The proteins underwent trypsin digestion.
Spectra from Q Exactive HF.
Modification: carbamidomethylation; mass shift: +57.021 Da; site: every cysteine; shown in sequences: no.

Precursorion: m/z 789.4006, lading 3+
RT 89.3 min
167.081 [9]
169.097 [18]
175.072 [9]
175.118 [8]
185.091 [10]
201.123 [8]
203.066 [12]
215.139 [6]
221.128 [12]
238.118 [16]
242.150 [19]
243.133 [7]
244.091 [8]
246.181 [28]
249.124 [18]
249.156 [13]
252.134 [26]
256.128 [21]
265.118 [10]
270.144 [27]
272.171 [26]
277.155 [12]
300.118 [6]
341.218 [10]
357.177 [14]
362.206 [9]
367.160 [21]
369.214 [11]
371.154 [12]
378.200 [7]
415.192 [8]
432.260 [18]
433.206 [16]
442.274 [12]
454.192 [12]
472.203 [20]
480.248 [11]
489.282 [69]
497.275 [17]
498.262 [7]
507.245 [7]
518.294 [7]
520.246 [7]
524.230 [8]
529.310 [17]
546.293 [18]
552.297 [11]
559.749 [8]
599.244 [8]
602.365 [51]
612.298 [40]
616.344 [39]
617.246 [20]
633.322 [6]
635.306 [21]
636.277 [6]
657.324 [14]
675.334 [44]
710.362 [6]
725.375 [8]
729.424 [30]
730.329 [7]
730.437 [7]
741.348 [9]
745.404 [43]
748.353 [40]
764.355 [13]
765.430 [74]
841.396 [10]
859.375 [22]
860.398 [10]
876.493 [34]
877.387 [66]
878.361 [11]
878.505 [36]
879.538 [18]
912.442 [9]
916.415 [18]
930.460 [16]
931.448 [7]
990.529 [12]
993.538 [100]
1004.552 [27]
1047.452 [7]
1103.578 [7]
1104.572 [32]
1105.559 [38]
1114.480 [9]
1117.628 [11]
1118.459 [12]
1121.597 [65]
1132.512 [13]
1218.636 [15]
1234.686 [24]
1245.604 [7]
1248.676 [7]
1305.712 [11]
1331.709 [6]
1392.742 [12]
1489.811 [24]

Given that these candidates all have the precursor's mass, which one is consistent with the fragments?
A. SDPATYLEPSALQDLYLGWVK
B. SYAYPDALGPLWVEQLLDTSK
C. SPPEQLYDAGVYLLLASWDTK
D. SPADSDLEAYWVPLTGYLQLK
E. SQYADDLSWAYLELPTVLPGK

Result: A, SDPATYLEPSALQDLYLGWVK.

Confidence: 0.99
Assignments: 167.081 int PS-H2O | 169.097 int PA | 175.072 a2+ | 185.091 int PS | 203.066 b2+ | 215.139 int LE-CO | 238.118 int PSA-H2O | 242.150 int LQ | 243.133 int LE | 244.091 int QD | 246.181 y2+ | 252.134 int PAT-H2O | 256.128 int PSA | 265.118 int TY | 270.144 int PAT | 277.155 int YL | 300.118 b3+ | 357.177 int LQD | 369.214 int PSAL | 371.154 b4+ | 378.200 int TYL | 432.260 y3+ | 433.206 int PATY | 454.192 b5-H2O+ | 472.203 b5+ | 489.282 y4+ | 497.275 y8++ | 507.245 int TYLE | 546.293 int PATYL | 552.297 y9-H2O++ | 602.365 y5+ | 612.298 int PSALQD | 617.246 b6-H2O+ | 675.334 int PATYLE | 730.329 b7-H2O+ | 745.404 y13++ | 748.353 b7+ | 765.430 y6+ | 859.375 b8-H2O+ | 877.387 b8+ | 878.505 y7+ | 993.538 y8+ | 1103.578 y9-H2O+ | 1104.572 y9-NH3+ | 1121.597 y9+ | 1132.512 b11+ | 1234.686 y10+ | 1245.604 b12+ | 1305.712 y11+ | 1392.742 y12+ | 1489.811 y13+
Likely interfering peptide: VAMQDATAQMAMLQFISSGLPR (3+), giving 175.118 y1+ | 272.171 y2+ | 442.274 y4+ | 529.310 y5+ | 616.344 y6+ | 729.424 y7+ | 876.493 y8+ | 916.415 b9+ | 1004.552 y9+ | 1047.452 b10+ | 1117.628 y10+ | 1248.676 y11+